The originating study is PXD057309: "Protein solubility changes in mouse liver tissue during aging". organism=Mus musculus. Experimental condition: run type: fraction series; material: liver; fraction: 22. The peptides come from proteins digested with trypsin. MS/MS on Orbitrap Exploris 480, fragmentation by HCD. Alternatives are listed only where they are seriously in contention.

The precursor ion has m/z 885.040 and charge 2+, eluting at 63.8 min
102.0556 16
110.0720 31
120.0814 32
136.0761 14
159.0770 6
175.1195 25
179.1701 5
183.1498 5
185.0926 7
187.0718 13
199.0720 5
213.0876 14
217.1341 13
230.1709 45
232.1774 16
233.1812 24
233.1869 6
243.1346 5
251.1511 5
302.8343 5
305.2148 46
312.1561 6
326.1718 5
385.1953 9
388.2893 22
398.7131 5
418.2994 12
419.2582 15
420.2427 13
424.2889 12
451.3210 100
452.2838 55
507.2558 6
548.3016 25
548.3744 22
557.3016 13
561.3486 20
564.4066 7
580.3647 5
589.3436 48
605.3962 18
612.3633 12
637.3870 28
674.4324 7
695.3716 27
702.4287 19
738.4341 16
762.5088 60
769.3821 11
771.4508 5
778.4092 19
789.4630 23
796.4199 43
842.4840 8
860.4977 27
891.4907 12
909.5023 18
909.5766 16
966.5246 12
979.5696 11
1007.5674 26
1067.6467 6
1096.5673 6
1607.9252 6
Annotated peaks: 110.0720 [immonium H], 120.0814 [immonium F], 159.0770 [int. SA], 251.1511 [int. HI], 305.2148 [tag ion], 424.2889 [a1], 451.3210 [y1], 452.2838 [b1], 561.3486 [a2], 564.4066 [y2], 589.3436 [b2], 674.4324 [a3], 702.4287 [b3], 762.5088 [y4], 771.4508 [b4-H2O], 789.4630 [b4], 842.4840 [b5-H2O], 860.4977 [b5], 909.5766 [y5], 979.5696 [a6], 1007.5674 [b6], 1067.6467 [y7]
Peptide: [+304.2071]-FHISAFPTLK[+304.2071]
Conf.: 0.99
Theoretical neutral mass: 1768.0533 Da
Explained intensity: 49%
Bond coverage: 8 of 9
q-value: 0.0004
Protein: Protein disulfide-isomerase A5 (Pdia5, Q921X9)